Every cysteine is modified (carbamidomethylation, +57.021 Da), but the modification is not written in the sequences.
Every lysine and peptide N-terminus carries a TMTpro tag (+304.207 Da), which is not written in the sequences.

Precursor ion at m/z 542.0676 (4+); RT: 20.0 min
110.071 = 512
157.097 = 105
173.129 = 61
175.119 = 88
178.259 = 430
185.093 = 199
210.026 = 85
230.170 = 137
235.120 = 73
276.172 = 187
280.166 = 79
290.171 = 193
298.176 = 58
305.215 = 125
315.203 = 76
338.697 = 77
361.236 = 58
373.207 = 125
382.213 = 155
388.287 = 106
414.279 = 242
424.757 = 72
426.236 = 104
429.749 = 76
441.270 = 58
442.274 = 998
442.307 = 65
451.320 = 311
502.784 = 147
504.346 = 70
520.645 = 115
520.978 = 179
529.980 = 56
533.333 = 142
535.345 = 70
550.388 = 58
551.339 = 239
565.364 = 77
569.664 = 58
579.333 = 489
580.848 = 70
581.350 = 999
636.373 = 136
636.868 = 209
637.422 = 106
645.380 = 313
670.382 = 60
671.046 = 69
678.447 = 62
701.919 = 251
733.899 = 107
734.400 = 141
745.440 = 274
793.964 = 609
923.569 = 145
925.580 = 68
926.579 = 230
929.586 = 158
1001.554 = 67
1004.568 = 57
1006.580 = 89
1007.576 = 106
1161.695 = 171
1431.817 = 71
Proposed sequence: HHPSIQPTLEGGKR (99%)
Mods: only the fixed ones; Elemental formula: C83[13C]14H159N25[15N]4O26; Theoretical neutral mass: 2164.2362 Da; Mass error: +2.3 ppm; Bonds covered: 8 of 13; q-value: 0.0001; Protein match: Electron transfer flavoprotein-ubiquinone oxidoreductase, mitochondrial (Etfdh, Q921G7); Protein positions: 344-357; Taxon: Mus musculus; Neutral mass: 2164.241 Da; Order not fixed by the main ion series: P7-E10, G11-K13
Peak assignments: y8 2+ at 581.350, b1 at 442.274, y12 2+ at 793.964, H immonium at 110.071, b2 at 579.333, y9 2+ at 645.380, y11 2+ at 745.440, y10 2+ at 701.919, a1 at 414.279, a2 at 551.339, y9-NH3 2+ at 636.868, int(PS) at 185.093, b2 2+ at 290.171, y8 at 1161.695, b4 2+ at 382.213, b6 2+ at 502.784, y9-H2O 2+ at 636.373, b4-H2O 2+ at 373.207, intact tag at 305.215, int(PS-CO) at 157.097, int(PSIQ) at 426.236, y1 at 175.119, int(PSI-H2O) at 280.166, b3 2+ at 338.697, b5-H2O 2+ at 429.749, int(HP) at 235.120, int(PSI) at 298.176, y4 2+ at 361.236, b6 at 1004.568

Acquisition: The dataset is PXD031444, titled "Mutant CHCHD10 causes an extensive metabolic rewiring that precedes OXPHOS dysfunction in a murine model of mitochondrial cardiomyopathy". Source species: Mus musculus. The peptides result from digestion with trypsin. Acquisition: HCD on Orbitrap Fusion Lumos.